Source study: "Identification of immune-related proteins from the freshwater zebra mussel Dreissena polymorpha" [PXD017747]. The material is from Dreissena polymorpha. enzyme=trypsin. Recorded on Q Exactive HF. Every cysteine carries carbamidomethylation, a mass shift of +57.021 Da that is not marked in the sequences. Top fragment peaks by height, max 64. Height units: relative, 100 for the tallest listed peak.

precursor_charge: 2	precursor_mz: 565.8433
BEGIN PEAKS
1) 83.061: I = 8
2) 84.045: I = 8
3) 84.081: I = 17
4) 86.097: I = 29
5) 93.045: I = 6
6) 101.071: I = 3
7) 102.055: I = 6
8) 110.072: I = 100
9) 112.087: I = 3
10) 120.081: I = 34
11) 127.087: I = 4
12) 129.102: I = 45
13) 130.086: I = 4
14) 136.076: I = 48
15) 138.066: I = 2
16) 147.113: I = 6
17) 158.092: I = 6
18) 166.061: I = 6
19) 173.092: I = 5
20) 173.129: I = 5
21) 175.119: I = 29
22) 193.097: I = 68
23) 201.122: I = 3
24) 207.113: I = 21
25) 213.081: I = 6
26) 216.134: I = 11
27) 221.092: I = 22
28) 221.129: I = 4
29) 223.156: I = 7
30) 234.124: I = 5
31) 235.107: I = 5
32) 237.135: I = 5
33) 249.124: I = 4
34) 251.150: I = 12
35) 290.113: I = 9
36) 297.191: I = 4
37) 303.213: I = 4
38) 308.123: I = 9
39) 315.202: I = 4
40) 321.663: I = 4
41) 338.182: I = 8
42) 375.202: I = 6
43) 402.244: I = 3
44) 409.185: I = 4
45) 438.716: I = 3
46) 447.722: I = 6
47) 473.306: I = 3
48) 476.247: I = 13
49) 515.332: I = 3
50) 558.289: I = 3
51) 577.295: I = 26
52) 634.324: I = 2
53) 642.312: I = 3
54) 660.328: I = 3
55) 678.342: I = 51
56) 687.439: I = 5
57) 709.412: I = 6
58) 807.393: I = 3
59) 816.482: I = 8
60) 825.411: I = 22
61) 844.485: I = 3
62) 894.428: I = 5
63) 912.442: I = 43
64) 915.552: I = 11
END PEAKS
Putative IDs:
- SKVETLGGVLK: 0.90
Molecular formula: C50H91N13O16; Monoisotopic mass: 1129.6707 Da; Precursor mass error: +1.2 ppm; Share of listed intensity explained: 20%; Bond coverage: 5 of 10; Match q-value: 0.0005; Protein match: Sushi, von Willebrand factor type A, EGF and pentraxin domain-containing protein 1 (DPMN_082738, A0A9D3Y9T2); Position in protein: 59-69
Peak annotations:
BEGIN PEAKS
1) 83.061: I = 8 "none"
2) 84.045: I = 8 "E-H2O immonium"
3) 84.081: I = 17 "K-NH3 immonium"
4) 86.097: I = 29 "L/I immonium"
5) 93.045: I = 6 "none"
6) 101.071: I = 3 "none"
7) 102.055: I = 6 "E immonium"
8) 110.072: I = 100 "none"
9) 112.087: I = 3 "none"
10) 120.081: I = 34 "none"
11) 127.087: I = 4 "none"
12) 129.102: I = 45 "y1-H2O"
13) 130.086: I = 4 "y1-NH3"
14) 136.076: I = 48 "none"
15) 138.066: I = 2 "none"
16) 147.113: I = 6 "y1"
17) 158.092: I = 6 "none"
18) 166.061: I = 6 "none"
19) 173.092: I = 5 "none"
20) 173.129: I = 5 "none"
21) 175.119: I = 29 "none"
22) 193.097: I = 68 "none"
23) 201.122: I = 3 "none"
24) 207.113: I = 21 "none"
25) 213.081: I = 6 "none"
26) 216.134: I = 11 "b2"
27) 221.092: I = 22 "none"
28) 221.129: I = 4 "none"
29) 223.156: I = 7 "none"
30) 234.124: I = 5 "none"
31) 235.107: I = 5 "none"
32) 237.135: I = 5 "none"
33) 249.124: I = 4 "none"
34) 251.150: I = 12 "none"
35) 290.113: I = 9 "none"
36) 297.191: I = 4 "b3-H2O"
37) 303.213: I = 4 "none"
38) 308.123: I = 9 "none"
39) 315.202: I = 4 "b3"
40) 321.663: I = 4 "none"
41) 338.182: I = 8 "none"
42) 375.202: I = 6 "none"
43) 402.244: I = 3 "none"
44) 409.185: I = 4 "none"
45) 438.716: I = 3 "none"
46) 447.722: I = 6 "none"
47) 473.306: I = 3 "y5"
48) 476.247: I = 13 "none"
49) 515.332: I = 3 "none"
50) 558.289: I = 3 "none"
51) 577.295: I = 26 "none"
52) 634.324: I = 2 "none"
53) 642.312: I = 3 "none"
54) 660.328: I = 3 "none"
55) 678.342: I = 51 "none"
56) 687.439: I = 5 "y7"
57) 709.412: I = 6 "none"
58) 807.393: I = 3 "none"
59) 816.482: I = 8 "y8"
60) 825.411: I = 22 "none"
61) 844.485: I = 3 "none"
62) 894.428: I = 5 "none"
63) 912.442: I = 43 "none"
64) 915.552: I = 11 "y9"
END PEAKS
Probable co-eluting peptide: GYSFTTTAER [z=2] - y1 175.119, b2 221.092, b3 308.123, y3 375.202, y4 476.247, y5 577.295, y6 678.342, y7 825.411, y8 912.442